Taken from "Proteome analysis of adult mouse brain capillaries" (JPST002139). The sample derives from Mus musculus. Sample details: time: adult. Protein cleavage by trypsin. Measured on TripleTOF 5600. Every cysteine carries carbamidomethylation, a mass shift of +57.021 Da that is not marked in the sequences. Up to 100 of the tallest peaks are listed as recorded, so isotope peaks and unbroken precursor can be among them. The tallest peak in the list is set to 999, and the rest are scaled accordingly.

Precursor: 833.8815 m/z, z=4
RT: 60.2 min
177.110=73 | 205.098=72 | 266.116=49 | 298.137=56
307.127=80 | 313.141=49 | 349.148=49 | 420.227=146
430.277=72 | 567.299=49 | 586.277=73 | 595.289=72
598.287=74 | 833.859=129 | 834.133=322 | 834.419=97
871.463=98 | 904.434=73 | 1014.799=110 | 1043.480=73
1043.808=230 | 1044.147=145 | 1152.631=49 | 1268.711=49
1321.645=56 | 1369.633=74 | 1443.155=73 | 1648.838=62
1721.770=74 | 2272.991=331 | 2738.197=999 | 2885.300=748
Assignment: GFSGVFPACHPCHACFGDWDRVVQDLAAR 0.90
PTMs: only the fixed ones
Monoisotopic mass: 3331.4862 Da
Share of listed intensity explained: 64%
Order taken from the database: G1-F2, S3-G4, P7-H10, P11-A14, C15-D25, L26-R29
Assigned peaks: 205.098 b2 | 349.148 b4 | 430.277 y4 | 595.289 b6 | 904.434 y15++ | 1043.480 y27+++ | 1043.808 y27+++ 13C | 1044.147 y27+++ 13C2 | 1369.633 y23++ | 1443.155 y24++ | 2272.991 y19 | 2738.197 y23 | 2885.300 y24